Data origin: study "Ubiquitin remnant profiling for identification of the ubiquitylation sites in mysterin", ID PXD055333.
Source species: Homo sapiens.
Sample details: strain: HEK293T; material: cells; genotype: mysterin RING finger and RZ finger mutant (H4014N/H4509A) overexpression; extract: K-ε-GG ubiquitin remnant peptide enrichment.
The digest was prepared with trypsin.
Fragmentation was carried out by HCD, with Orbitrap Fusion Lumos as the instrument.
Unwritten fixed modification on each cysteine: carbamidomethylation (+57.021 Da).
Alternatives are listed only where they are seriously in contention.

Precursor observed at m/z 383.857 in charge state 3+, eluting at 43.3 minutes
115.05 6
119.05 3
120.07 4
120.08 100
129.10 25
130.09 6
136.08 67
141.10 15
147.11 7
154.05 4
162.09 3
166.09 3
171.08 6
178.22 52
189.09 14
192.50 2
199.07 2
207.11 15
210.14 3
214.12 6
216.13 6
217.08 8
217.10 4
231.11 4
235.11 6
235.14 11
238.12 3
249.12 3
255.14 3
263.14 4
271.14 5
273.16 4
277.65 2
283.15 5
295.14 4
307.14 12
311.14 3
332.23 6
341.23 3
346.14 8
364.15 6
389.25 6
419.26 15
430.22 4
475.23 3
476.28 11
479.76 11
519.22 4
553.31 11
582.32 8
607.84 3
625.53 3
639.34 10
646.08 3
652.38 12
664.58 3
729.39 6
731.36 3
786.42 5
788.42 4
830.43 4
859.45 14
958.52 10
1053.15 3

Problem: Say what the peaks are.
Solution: {"147.11": "y1+", "389.25": "y2+", "476.28": "y3+", "639.34": "y4+", "786.42": "y5+", "235.11": "b2+", "364.15": "b3+", "129.10": "y1-H2O+", "130.09": "y1-NH3+", "217.10": "b2-H2O+", "346.14": "b3-H2O+", "207.11": "a2+", "189.09": "internal-SE-CO", "199.07": "internal-SE-H2O", "217.08": "internal-SE", "283.15": "internal-FY-CO", "311.14": "internal-FY", "120.08": "immonium F", "136.08": "immonium Y"}

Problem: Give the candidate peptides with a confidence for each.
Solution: FSEFYSK(gg)K
Est. probability: 0.99
Runners-up: n/a

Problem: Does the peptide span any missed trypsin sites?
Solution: Zero missed sites.

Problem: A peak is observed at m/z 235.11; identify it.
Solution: The ion b2+ gives the peak at m/z 235.11; it corresponds to the first 2 residues (FS), charge 1+.

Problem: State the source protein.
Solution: Ubiquitin-like domain-containing CTD phosphatase 1 (UBLCP1, Q8WVY7), residues 239 to 246.